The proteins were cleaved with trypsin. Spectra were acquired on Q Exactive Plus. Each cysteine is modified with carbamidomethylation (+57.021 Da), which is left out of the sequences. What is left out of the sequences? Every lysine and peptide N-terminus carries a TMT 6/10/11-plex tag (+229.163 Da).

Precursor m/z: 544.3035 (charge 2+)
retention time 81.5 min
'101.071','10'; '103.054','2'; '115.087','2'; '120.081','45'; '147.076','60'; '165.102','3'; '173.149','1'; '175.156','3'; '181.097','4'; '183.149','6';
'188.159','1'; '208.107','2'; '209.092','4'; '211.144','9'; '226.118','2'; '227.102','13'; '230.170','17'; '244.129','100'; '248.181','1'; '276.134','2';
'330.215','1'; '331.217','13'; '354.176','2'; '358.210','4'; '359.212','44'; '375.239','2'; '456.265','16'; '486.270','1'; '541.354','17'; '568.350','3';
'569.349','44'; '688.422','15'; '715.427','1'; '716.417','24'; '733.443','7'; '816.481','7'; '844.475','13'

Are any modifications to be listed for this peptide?
No reportable modification.

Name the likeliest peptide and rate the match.
EPLFQPQ, confident, 98%

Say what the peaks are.
* 101.071 = imm Q
* 120.081 = imm F
* 147.076 = y1
* 183.149 = int. PL-CO
* 211.144 = int. PL
* 226.118 = y2-H2O
* 227.102 = y2-NH3
* 230.170 = cleaved tag
* 244.129 = y2
* 276.134 = int. FQ
* 331.217 = a1
* 354.176 = y3-H2O
* 358.210 = int. PLF
* 359.212 = b1
* 456.265 = b2
* 486.270 = int. PLFQ
* 541.354 = a3
* 569.349 = b3
* 688.422 = a4
* 716.417 = b4
* 816.481 = a5
* 844.475 = b5

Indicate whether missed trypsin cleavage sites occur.
No.

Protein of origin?
Ig-like domain-containing protein (A0A9L0SDG9), residues 255 to 261; the same sequence is also encoded elsewhere (other genes: 8).

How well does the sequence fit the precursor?
By calculation the m/z is 544.3029, which means an error of +1.1 ppm.

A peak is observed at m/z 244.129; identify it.
m/z 244.129 corresponds to y2, i.e. the last 2 residues (PQ), charge 1+.